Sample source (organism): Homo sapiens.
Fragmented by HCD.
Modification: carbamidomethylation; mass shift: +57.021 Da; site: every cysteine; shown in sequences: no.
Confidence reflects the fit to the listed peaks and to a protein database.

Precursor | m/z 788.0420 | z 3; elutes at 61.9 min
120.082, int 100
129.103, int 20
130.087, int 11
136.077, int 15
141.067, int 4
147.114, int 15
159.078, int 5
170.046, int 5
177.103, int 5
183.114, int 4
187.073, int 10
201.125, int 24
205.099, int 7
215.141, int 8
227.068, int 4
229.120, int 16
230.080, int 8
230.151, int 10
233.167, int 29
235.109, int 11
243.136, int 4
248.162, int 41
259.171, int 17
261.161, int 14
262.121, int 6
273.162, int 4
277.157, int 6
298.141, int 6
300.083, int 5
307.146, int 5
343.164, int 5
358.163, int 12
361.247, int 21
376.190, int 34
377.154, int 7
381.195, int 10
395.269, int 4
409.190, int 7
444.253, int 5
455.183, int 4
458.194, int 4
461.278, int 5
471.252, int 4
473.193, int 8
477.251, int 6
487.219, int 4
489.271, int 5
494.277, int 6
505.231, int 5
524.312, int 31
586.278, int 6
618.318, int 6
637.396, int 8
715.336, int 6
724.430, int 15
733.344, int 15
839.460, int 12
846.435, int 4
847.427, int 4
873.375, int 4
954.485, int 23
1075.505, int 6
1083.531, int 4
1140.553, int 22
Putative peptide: FLDLEDINDFGEDDSLYITK (prob. 99%)
Error: +6.0 ppm
Share of listed intensity explained: 81%
Backbone bonds with an ion: 17 of 19
From protein: Follistatin-related protein 4 (FSTL4, Q6MZW2)
Position in protein: 291-310
Organism: Homo sapiens
Ions assigned:
immonium F 120.082
y2 248.162
b3 376.190
y4 524.312
a2 233.167
internal SL 201.125
y8 954.485
y10 1140.553
y3 361.247
y1-H2O 129.103
internal LD 229.120
y6 724.430
y1 147.114
immonium Y 136.077
b6 733.344
b2 261.161
internal DLE 358.163
y7 839.460
y1-NH3 130.087
internal GE 187.073
y2-H2O 230.151
internal DLED 473.193
internal ND 230.080
internal IT 215.141
y5 637.396
internal FG 205.099
b5 618.318
internal LY 277.157
b6-H2O 715.336
b9 1075.505
a4 461.278
internal DIN 343.164
b4 489.271
internal FG-CO 177.103
internal GE-CO 159.078
b7 846.435
internal DIND 458.194
internal SL-H2O 183.114
internal LE 243.136
internal LDLE 471.252
y9 1083.531